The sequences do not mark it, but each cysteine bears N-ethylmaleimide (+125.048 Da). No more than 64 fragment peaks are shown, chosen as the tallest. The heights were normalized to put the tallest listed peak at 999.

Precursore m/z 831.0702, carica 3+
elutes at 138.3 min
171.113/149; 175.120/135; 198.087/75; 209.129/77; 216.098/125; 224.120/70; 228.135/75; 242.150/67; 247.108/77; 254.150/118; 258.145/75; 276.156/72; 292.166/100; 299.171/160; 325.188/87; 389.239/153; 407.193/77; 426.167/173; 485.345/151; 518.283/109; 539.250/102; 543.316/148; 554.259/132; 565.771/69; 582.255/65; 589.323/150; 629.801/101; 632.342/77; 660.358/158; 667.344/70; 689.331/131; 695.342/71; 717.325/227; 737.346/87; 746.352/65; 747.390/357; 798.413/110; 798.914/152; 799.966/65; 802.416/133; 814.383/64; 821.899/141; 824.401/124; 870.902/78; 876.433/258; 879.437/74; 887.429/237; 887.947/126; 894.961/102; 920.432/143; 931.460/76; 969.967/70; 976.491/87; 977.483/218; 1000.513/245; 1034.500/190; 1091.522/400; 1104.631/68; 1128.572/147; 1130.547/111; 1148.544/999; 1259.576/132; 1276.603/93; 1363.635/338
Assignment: YKDFYIGLQSQGGGTESAAELEK
How sure: 99%
Modifications: none; Elemental formula: C110H167N27O39; Error: -1.1 ppm; Explained intensity: 70%; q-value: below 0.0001; From protein: Nucleoprotein TPR (Mgtor, A1Z8P9); Protein positions: 1480-1502; Measured neutral mass: 2490.189 Da; Order not shown by the fragments: Y1-K2, I6-G7, E22-K23
Labelled peaks: {"171.113": "int. IG", "198.087": "int. QS-H2O", "216.098": "int. QS", "242.150": "int. LQ", "258.145": "y2-H2O", "276.156": "y2", "292.166": "b2", "299.171": "int. GLQ", "389.239": "y3", "407.193": "b3", "426.167": "int. DFY", "518.283": "y4", "539.250": "int. DFYI", "554.259": "b4", "565.771": "y12-H2O²⁺", "589.323": "y5", "629.801": "y13-H2O²⁺", "660.358": "y6", "689.331": "a5", "717.325": "b5", "737.346": "y15-H2O²⁺", "746.352": "y15²⁺", "747.390": "y7", "876.433": "y8", "879.437": "y18-NH3²⁺", "887.429": "b7", "887.947": "y18²⁺", "977.483": "y9", "1000.513": "b8", "1034.500": "y10", "1091.522": "y11", "1128.572": "b9", "1148.544": "y12", "1259.576": "y13-NH3", "1276.603": "y13", "1363.635": "y14"}

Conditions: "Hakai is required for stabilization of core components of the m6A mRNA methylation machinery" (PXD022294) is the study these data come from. The analysed material came from Drosophila melanogaster. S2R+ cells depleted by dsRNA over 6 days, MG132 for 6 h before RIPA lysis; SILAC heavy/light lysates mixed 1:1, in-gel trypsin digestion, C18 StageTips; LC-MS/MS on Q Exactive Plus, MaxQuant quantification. Digested with trypsin. Mass spectrometer Q Exactive Plus, fragmentation HCD.